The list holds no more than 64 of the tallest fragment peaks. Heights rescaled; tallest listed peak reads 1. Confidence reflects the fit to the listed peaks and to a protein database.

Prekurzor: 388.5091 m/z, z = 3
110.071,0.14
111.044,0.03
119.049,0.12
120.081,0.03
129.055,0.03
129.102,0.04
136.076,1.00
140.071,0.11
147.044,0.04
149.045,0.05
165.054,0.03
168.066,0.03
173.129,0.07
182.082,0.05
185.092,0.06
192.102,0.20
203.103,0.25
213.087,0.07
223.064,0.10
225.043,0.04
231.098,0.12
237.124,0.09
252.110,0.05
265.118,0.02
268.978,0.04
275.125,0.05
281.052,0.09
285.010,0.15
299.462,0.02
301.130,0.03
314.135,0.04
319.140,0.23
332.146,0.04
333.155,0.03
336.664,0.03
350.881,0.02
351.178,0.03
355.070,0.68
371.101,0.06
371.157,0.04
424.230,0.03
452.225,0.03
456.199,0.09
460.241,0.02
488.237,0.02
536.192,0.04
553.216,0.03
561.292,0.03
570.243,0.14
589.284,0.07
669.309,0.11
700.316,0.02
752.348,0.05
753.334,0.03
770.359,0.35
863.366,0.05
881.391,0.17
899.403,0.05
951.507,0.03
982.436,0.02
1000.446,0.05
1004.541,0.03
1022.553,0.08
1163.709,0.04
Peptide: YTETVNHHY - 99%
Calculated mass: 1162.5043 Da | Precursor mass error: +1.0 ppm | Share of listed intensity explained: 57% | Protein's organism: Homo sapiens | Order not shown by the fragments: none
Matched peaks: 182.082 -> y1 | 319.140 -> y2 | 456.199 -> y3 | 570.243 -> y4 | 669.309 -> y5 | 770.359 -> y6 | 899.403 -> y7 | 1000.446 -> y8 | 265.118 -> b2 | 982.436 -> b8 | 301.130 -> y2-H2O | 553.216 -> y4-NH3 | 752.348 -> y6-H2O | 753.334 -> y6-NH3 | 881.391 -> y7-H2O | 237.124 -> a2 | 203.103 -> internal-TE-CO | 213.087 -> internal-TE-H2O | 231.098 -> internal-TE | 252.110 -> internal-NH | 275.125 -> internal-HH | 314.135 -> internal-TET-H2O | 332.146 -> internal-TET | 351.178 -> internal-VNH | 452.225 -> internal-TVNH | 488.237 -> internal-VNHH | 110.071 -> imm H | 136.076 -> imm Y

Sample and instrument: This sample is of Homo sapiens origin. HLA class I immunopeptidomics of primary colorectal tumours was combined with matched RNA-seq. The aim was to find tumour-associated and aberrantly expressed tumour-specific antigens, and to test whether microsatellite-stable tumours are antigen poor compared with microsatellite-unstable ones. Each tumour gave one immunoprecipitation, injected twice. Recorded for this sample: material: primary tumor tissue (colon); clinical group: colorectal adenocarcinoma; extract: HLA class I peptides (W6/32 immunoprecipitation). Undigested sample; no protease applied. Spectra were acquired on Orbitrap Ascend.